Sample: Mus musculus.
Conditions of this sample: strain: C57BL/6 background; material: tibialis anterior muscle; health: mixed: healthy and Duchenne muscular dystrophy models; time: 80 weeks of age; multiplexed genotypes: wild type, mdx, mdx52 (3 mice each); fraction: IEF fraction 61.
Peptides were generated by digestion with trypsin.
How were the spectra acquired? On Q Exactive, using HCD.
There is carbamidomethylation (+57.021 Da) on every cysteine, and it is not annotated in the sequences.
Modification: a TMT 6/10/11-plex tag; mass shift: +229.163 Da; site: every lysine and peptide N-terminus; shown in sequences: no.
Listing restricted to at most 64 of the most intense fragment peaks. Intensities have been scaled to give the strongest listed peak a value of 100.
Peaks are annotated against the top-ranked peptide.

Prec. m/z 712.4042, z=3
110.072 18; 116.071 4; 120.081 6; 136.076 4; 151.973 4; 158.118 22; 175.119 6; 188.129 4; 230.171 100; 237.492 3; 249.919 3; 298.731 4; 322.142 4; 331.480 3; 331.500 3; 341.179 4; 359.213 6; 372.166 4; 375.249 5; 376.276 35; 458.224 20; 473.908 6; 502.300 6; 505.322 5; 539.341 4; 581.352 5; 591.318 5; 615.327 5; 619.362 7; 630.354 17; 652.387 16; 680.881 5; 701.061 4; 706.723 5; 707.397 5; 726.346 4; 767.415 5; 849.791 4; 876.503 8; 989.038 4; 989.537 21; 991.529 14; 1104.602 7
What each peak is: {"230.17": "intact tag", "376.28": "y1+", "630.35": "b7++", "991.53": "y7+", "876.50": "y6+", "619.36": "y3+", "1104.60": "y8+", "359.21": "b1+", "505.32": "y2+", "706.72": "prec-NH3+++", "680.88": "b8++"}
Peptide candidates:
  ENSNKIDTGVNEK (confidence 0.99)
PTMs: only the fixed ones
Formula: C82[13C]12H158N21[15N]3O31
Theoretical neutral mass: 2134.1838 Da
Precursor error: +3.2 ppm
Explained intensity: 49%
Protein: Pericentriolar material 1 protein (Pcm1, Q9R0L6)
Location: 715-727
Protein's organism: Mus musculus
Precursor neutral mass: 2134.191 Da
Stretches of unproven order: N2-K5, G9-V10